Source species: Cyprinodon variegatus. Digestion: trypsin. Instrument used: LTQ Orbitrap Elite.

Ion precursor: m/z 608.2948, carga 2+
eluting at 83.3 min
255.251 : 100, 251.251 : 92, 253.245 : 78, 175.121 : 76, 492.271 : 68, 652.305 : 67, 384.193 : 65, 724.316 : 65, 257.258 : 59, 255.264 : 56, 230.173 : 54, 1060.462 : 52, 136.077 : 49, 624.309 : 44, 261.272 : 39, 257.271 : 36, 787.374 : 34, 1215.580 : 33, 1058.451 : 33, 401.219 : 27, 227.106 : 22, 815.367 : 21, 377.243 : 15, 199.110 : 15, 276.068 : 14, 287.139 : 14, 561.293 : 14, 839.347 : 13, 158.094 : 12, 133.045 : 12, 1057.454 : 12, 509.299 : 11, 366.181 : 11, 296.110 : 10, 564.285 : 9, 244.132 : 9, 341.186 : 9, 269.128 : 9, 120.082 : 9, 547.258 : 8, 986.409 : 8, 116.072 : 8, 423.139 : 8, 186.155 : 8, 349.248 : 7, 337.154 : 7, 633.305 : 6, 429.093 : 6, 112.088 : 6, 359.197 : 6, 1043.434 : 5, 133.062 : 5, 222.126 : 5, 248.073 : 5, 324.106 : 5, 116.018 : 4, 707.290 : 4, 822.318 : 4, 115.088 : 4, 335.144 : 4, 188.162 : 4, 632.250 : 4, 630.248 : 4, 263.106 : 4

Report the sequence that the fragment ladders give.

The precursor at m/z 608.2948, charge 2+, has a neutral mass of 1214.575 Da.

With water plus a proton (19.018) as the starting point, the y ladder from the C-terminus reads:
y1 175.121: +156.103 = R
y3 401.219: +226.098 = possibly E + P (order not shown)
y4 564.285: +163.066 = Y
y5 724.316: +160.031 = C(+57.02)
y6 839.347: +115.031 = D
From the last y ion to the whole peptide (MH+): 376.24 = F with the terminal +229.16

b ladder as read from the N-terminus, with a proton (1.007) as the base:
b1 377.243: +376.236 = F with the terminal +229.16
b2 492.271: +115.028 = D
b3 652.305: +160.034 = C(+57.02)
b4 815.367: +163.062 = Y
What remains between the final b ion and the whole peptide (MH+, less water)? 382.20 = a gap, left open

Putting the steps together: (+229.16)-FDC(+57.02)Y[gap 226.098]R. This is not a full sequence.

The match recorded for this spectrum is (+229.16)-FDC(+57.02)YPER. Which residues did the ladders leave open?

PE weighs 226.095, for the gap of 226.098.
Whole peptide: calculated 1214.559 Da, measured 1214.575.

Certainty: probable, 90%
Fragment ions: 175.121 is y1; 401.219 is y3; 564.285 is y4; 724.316 is y5; 839.347 is y6; 377.243 is b1; 492.271 is b2; 652.305 is b3; 815.367 is b4; 158.094 is y1-NH3; 287.139 is y2-NH3; 384.193 is y3-NH3; 547.258 is y4-NH3; 707.290 is y5-NH3; 822.318 is y6-NH3; 349.248 is a1; 624.309 is a3; 787.374 is a4; 1215.580 is precursor; 112.088 is imm R-NH3; 120.082 is imm F; 133.045 is imm C(cam); 136.077 is imm Y; 230.173 is tag ion